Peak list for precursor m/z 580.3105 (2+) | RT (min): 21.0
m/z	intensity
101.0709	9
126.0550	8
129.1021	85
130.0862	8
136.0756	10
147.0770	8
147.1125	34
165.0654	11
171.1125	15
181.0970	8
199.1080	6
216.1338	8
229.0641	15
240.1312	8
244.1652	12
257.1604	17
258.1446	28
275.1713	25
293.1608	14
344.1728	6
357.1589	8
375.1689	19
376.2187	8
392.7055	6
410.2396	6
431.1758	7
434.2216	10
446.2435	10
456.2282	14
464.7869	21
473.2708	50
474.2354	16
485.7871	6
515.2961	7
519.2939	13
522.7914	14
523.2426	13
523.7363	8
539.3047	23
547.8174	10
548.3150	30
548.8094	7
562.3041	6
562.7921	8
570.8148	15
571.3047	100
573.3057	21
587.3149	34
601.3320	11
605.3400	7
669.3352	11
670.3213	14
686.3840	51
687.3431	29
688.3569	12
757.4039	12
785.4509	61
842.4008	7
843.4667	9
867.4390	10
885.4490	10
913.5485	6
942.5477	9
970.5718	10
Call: [+42.0106]-M[+15.9949]GKVVNPTQK (near certain)
Elemental formula: C49H86N14O16S
Theoretical neutral mass: 1158.6067 Da
From protein: Alpha-1-antitrypsin (SERPINA1, P01009)
Protein positions: 409-418
Protein's organism: Homo sapiens
Precursor neutral mass: 1158.606 Da
Explained peaks: 101.0709 (Q immonium) | 129.1021 (y1-H2O) | 130.0862 (y1-NH3) | 147.1125 (y1) | 171.1125 (internal-PT-CO) | 181.0970 (internal-PT-H2O) | 199.1080 (internal-PT) | 229.0641 (b2-H2O) | 257.1604 (y2-H2O) | 258.1446 (y2-NH3) | 275.1713 (y2) | 357.1589 (b3-H2O) | 375.1689 (b3) | 376.2187 (y3) | 392.7055 (b7 2+) | 410.2396 (b4-CH4SO) | 434.2216 (b8-H2O 2+) | 446.2435 (a4) | 456.2282 (b4-H2O) | 473.2708 (y4) | 474.2354 (b4) | 485.7871 (y9 2+) | 548.3150 (prec-CH4SO 2+) | 571.3047 (prec-H2O 2+) | 573.3057 (b5) | 587.3149 (y5) | 669.3352 (b6-H2O) | 670.3213 (b6-NH3) | 686.3840 (y6) | 687.3431 (b6) | 785.4509 (y7) | 867.4390 (b8-H2O) | 885.4490 (b8) | 913.5485 (y8) | 970.5718 (y9)

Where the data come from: The sample originates from Homo sapiens. The experiment used HCD for fragmentation.